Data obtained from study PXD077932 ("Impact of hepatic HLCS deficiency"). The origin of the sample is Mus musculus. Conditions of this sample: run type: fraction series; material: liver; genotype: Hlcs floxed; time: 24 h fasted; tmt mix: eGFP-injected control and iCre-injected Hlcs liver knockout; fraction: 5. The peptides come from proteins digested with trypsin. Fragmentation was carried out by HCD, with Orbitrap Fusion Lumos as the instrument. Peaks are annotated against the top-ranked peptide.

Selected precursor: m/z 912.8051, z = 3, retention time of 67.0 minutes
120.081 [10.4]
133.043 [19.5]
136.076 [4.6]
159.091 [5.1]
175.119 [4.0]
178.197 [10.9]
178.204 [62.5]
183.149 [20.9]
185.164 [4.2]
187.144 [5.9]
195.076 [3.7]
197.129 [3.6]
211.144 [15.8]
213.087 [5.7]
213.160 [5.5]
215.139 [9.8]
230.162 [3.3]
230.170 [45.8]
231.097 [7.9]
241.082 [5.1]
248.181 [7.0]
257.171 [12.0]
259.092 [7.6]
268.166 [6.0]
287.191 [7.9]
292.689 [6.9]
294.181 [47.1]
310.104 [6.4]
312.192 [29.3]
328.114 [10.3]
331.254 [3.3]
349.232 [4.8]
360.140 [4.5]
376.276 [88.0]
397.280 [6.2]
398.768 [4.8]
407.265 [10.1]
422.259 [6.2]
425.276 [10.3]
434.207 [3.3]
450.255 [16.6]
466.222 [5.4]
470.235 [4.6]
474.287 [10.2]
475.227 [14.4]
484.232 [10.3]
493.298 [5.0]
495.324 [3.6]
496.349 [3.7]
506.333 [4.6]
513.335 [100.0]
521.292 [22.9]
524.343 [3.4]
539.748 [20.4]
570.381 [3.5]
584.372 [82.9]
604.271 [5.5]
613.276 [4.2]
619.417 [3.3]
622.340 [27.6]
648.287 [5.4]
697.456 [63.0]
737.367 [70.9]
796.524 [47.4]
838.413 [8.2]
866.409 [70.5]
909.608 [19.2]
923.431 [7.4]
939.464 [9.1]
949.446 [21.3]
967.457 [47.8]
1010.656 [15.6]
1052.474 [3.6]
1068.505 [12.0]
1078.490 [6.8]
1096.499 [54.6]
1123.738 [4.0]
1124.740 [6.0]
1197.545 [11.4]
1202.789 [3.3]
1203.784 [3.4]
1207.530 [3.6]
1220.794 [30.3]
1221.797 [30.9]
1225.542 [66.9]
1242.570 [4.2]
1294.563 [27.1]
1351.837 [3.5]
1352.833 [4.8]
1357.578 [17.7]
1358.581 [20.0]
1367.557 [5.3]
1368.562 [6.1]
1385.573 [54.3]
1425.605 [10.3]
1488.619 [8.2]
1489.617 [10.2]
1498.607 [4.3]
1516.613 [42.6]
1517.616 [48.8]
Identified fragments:
y1 +K[TMT6plex]	376.276
y2 +H	513.335
y2++	257.171
y3 +A	584.372
y3++	292.689
y4 +L	697.456
y4++	349.232
y5 +V	796.524
y5++	398.768
y6 +I	909.608
y7 +T	1010.656
y8 +L	1123.738
y9 +P	1220.794
y10 +M	1351.837
b1 +[TMT6plex]-G	287.191
b2 +Y	450.255
b3 +A	521.292
b4 +T	622.340
b5 +D	737.367
b6 +E	866.409
b7 +T	967.457
b8 +E	1096.499
b9 +E	1225.542
b10 +C[Carbamidomethyl]	1385.573
b11 +M	1516.613
y2-H2O	495.324
y9-H2O	1202.789
b7-H2O	949.446
b8-H2O	1078.490
b9-H2O	1207.530
b10-H2O	1367.557
b11-H2O	1498.607
a2	422.259
a3	493.298
a6	838.413
a7	939.464
a8	1068.505
a9	1197.545
a10	1357.578
a11	1488.619
internal PL-CO	183.149
internal IV-CO	185.164
internal LT-CO	187.144
internal LT-H2O	197.129
internal PL	211.144
internal ET-H2O	213.087
internal IV	213.160
internal LT	215.139
internal ET	231.097
internal EE-H2O	241.082
internal EE	259.092
internal PLT-H2O	294.181
internal PLT	312.192
internal ETE	360.140
internal IVLA	397.280
internal PLTI	425.276
internal PLTIV	524.343
imm C(cam)	133.043
imm Y	136.076
tag ion	230.170
y9-H2O isotope	1203.784
y9 isotope	1221.797
y10 isotope	1352.833
a10 isotope	1358.581
b10-H2O isotope	1368.562
a11 isotope	1489.617
b11 isotope	1517.616
Proposed sequence: [TMT6plex]-GYATDETEEC[Carbamidomethyl]MPLTIVLAHK[TMT6plex] (prob. 99%)
PTMs: a TMT 6/10/11-plex tag on the N-terminus, carbamidomethylation on C10 and a TMT 6/10/11-plex tag on K20 | Calculated monoisotopic mass: 2735.3916 Da | Share of listed intensity explained: 83% | Bond coverage: 19 of 19 | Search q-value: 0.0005 | Observed mass: 2735.393 Da | Cleavage: one end was not made by the enzyme